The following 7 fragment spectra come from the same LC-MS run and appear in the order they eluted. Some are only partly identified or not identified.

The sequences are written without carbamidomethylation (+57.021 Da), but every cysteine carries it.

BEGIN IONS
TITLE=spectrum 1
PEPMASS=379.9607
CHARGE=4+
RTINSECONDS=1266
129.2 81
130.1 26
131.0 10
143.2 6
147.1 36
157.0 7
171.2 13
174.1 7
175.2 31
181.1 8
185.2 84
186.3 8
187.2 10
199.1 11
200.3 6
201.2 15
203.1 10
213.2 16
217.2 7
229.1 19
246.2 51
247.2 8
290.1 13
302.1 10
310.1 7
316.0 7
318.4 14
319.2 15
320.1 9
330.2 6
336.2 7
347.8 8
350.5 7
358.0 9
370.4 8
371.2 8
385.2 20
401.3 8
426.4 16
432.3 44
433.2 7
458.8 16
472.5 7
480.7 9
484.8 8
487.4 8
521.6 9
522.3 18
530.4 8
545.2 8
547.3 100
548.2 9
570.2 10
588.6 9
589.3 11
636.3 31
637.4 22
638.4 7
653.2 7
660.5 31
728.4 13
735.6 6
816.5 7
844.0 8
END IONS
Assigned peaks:
ion	m/z
y1-H2O	129.2
y1	147.1
y3++	181.1
a2	185.2
b2	213.2
y2-NH3	229.1
y2	246.2
y8++	458.8
y9++	487.4
b10++	521.6
y11++	588.6
y5	589.3
b12++	636.3
Likeliest peptide: LVESDGKAKLDDVK
Est. probability: 0.99
Molecular formula: C65H113N17O24
Theoretical neutral mass: 1515.8144 Da
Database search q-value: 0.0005
Precursor neutral mass: 1515.814 Da

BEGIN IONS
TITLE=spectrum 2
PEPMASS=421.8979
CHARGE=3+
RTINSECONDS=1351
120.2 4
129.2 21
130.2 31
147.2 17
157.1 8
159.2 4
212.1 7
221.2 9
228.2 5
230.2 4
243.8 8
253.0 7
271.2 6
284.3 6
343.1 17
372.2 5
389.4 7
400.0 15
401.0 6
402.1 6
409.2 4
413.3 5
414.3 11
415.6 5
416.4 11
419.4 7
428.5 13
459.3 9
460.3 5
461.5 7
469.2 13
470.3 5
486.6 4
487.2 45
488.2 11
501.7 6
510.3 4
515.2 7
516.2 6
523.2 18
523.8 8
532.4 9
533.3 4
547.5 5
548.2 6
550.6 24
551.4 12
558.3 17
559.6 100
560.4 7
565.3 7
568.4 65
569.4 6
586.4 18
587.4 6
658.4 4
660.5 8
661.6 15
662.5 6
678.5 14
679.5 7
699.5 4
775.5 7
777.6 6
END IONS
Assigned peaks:
ion	m/z
immonium F	120.2
a1 or y1-H2O	129.2
y1-NH3	130.2
y1	147.2
b2	228.2
b3	343.1
y6++	389.4
y3	409.2
b8++	428.5
y8++	461.5
b5-H2O	469.2
b5-H2O isotope	470.3
b5	487.2
b5 isotope	488.2
b10-H2O++	550.6
b10++	559.6
y4	565.3
b6	586.4
b6 isotope	587.4
y5	678.5
y5 isotope	679.5
b7	699.5
y6	777.6
Likeliest peptide: RADGSVIRFDK
Est. probability: 0.99
Molecular formula: C54H90N18O17
Theoretical neutral mass: 1262.6731 Da
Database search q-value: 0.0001
Species: Methylorubrum extorquens
Precursor neutral mass: 1262.672 Da

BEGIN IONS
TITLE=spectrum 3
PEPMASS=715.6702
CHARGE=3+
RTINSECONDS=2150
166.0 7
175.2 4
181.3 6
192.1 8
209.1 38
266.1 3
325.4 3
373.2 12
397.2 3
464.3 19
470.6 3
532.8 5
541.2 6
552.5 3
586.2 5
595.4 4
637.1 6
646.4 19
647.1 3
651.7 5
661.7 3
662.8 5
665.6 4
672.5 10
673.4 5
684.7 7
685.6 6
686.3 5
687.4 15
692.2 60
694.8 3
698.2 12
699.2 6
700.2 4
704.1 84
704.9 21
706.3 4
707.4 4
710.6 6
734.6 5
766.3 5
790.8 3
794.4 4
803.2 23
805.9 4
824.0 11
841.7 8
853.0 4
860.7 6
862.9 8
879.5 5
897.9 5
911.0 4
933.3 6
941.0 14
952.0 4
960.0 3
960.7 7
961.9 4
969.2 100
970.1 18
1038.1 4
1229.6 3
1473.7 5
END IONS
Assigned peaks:
ion	m/z
y1	175.2
b2	209.1
b3	266.1
y4	464.3
b5	541.2
y16+++	646.4
y17+++	692.2
y12++	734.6
y13++	803.2
b14++	841.7
y14++	860.7
y16++	969.2
Likeliest peptide: AHGCDHVILYRDEDFAAR
Est. probability: 0.99
Molecular formula: C92H137N29O29S
Theoretical neutral mass: 2143.9858 Da
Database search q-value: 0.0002
Species: Methylorubrum extorquens
Precursor neutral mass: 2143.989 Da

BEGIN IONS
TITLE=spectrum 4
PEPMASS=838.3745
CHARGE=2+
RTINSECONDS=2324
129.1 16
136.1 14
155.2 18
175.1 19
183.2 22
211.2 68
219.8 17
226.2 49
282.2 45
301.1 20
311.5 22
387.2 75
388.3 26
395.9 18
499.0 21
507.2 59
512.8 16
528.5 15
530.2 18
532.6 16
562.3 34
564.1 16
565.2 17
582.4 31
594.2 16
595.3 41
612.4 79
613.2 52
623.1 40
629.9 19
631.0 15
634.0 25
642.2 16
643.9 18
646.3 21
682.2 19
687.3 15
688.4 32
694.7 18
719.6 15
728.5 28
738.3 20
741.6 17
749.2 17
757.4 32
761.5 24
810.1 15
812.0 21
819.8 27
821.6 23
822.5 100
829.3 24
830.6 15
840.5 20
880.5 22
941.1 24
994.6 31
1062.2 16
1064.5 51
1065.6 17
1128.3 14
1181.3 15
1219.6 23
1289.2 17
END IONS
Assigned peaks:
ion	m/z
y4	387.2
y4 isotope	388.3
y7	612.4
b5	623.1
b7	822.5
parent-H2O++	829.3
b10	1064.5
b10 isotope	1065.6
Likeliest peptide: M[Oxidation]M[Oxidation]EAQAQGGQPGAPLAS
Est. probability: 0.90
Molecular formula: C67H110N20O26S2
Theoretical neutral mass: 1674.7342 Da
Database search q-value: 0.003
Species: Methylorubrum extorquens
Precursor neutral mass: 1674.734 Da

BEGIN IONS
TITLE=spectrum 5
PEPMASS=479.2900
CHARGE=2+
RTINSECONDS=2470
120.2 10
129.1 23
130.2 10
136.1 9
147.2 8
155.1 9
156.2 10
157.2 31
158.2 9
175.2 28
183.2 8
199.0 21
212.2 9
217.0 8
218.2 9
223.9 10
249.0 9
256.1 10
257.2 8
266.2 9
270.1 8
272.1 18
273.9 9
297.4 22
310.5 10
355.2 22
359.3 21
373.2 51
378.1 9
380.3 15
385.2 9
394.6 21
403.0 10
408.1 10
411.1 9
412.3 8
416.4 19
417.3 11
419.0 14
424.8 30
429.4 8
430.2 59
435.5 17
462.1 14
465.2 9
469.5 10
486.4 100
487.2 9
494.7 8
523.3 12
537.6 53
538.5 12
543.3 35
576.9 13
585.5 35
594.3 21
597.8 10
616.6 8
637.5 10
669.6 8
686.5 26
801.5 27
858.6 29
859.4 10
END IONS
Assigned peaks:
ion	m/z
a2	129.1
b2	157.2
y1	175.2
b3	272.1
b4-H2O	355.2
b4	373.2
y8++	430.2
y4	486.4
y4 isotope	487.2
y5	585.5
y6	686.5
y7	801.5
y8	858.6
y8 isotope	859.4
Likeliest peptide: VGDTVIVVR
Est. probability: 0.99
Molecular formula: C42H76N12O13
Theoretical neutral mass: 956.5655 Da
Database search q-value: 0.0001
Species: Methylorubrum extorquens
Precursor neutral mass: 956.565 Da

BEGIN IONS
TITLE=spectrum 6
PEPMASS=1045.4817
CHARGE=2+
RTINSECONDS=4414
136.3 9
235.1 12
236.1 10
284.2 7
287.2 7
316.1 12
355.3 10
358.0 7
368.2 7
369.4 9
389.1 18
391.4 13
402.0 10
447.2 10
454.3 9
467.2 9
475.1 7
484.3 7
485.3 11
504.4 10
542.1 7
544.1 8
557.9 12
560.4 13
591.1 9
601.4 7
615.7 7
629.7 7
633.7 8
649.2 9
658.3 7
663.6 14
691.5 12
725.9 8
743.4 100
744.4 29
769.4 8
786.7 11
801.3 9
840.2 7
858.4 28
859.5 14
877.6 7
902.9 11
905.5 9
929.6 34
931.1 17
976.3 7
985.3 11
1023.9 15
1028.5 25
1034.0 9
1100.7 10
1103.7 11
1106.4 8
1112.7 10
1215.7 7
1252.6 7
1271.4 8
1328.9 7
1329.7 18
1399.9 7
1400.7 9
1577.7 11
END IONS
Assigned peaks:
ion	m/z
a2	235.1
b3-H2O	316.1
y3	389.1
b5-H2O	560.4
b6 or y14-H2O++	691.5
y7	743.4
y7 isotope	744.4
y8-H2O	840.2
y8 or b8-H2O	858.4
y18-H2O++	905.5
y9	929.6
y10	1028.5
b12-NH3	1215.7
b13-H2O	1329.7
y14	1399.9
Likeliest peptide: MMADEIANDAVADPAGELTR
Est. probability: 0.90
Molecular formula: C85H140N24O33S2
Theoretical neutral mass: 2088.9456 Da
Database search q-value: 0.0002
Precursor neutral mass: 2088.949 Da

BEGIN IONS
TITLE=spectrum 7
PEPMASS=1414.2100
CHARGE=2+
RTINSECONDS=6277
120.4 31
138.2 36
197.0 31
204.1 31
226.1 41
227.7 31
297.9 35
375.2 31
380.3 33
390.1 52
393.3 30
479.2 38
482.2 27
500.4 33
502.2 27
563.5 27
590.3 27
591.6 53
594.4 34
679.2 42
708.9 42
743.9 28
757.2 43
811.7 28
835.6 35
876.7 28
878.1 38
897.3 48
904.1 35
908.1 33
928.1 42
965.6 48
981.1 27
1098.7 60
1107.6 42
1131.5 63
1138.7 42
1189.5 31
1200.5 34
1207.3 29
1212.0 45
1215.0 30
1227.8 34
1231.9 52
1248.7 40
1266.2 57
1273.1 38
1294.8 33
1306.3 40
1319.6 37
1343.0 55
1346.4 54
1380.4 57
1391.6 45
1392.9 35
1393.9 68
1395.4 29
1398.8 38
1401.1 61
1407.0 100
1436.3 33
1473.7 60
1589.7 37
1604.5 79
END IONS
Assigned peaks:
ion	m/z
y3	390.1
y22++	1212.0
Likeliest peptide: GYLAAYADVAAAGINPLEHYLTYGWK
Est. probability: 0.45
Other possibilities: HCPAVSVLVSARTAGRAEGGMATEMLR (0.20)
More than one sequence is compatible with the scan.
Precursor neutral mass: 2826.405 Da

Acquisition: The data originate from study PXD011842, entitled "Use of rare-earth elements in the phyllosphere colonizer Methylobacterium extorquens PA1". The sample originates from Methylorubrum extorquens PA1. The sample: strain: PA1; material: bacterial cells; setting: in planta (Arabidopsis thaliana phyllosphere). The digest was prepared with trypsin. Instrument = Orbitrap Fusion; fragmentation = HCD. The fragment scans are low resolution (about ±0.5 m/z).